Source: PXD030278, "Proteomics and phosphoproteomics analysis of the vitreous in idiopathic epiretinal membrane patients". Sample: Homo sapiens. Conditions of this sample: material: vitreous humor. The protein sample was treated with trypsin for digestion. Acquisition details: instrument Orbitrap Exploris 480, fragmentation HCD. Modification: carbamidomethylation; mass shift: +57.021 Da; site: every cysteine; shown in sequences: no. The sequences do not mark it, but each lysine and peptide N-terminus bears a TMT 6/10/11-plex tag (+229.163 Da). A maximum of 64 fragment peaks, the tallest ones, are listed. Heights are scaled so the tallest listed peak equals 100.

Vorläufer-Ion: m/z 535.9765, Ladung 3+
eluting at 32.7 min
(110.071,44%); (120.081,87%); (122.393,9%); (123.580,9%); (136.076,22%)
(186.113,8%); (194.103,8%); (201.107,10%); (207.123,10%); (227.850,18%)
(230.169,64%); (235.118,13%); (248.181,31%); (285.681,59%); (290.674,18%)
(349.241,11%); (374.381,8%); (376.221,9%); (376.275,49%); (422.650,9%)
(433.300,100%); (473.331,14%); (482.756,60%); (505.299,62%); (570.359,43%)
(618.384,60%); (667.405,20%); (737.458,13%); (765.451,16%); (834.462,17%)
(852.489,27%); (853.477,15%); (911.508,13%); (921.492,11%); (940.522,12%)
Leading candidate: FQLFSSPHGK, probability 0.99
Modifications: only the fixed ones | Chemical formula: C70[13C]8H118N16[15N]2O18 | Explained intensity: 72% | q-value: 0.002 | Measured neutral mass: 1604.908 Da
Ions assigned:
(110.071,44%) H immonium; (120.081,87%) F immonium; (122.393,9%) unassigned; (123.580,9%) unassigned; (136.076,22%) unassigned
(186.113,8%) unassigned; (194.103,8%) unassigned; (201.107,10%) unassigned; (207.123,10%) internal-PH-CO; (227.850,18%) unassigned
(230.169,64%) tag ion; (235.118,13%) internal-PH; (248.181,31%) unassigned; (285.681,59%) y3^2; (290.674,18%) unassigned
(349.241,11%) a1; (374.381,8%) unassigned; (376.221,9%) unassigned; (376.275,49%) y1; (422.650,9%) unassigned
(433.300,100%) y2; (473.331,14%) unassigned; (482.756,60%) unassigned; (505.299,62%) b2; (570.359,43%) y3
(618.384,60%) b3; (667.405,20%) y4; (737.458,13%) a4; (765.451,16%) b4; (834.462,17%) b5-H2O
(852.489,27%) b5; (853.477,15%) unassigned; (911.508,13%) unassigned; (921.492,11%) b6-H2O; (940.522,12%) unassigned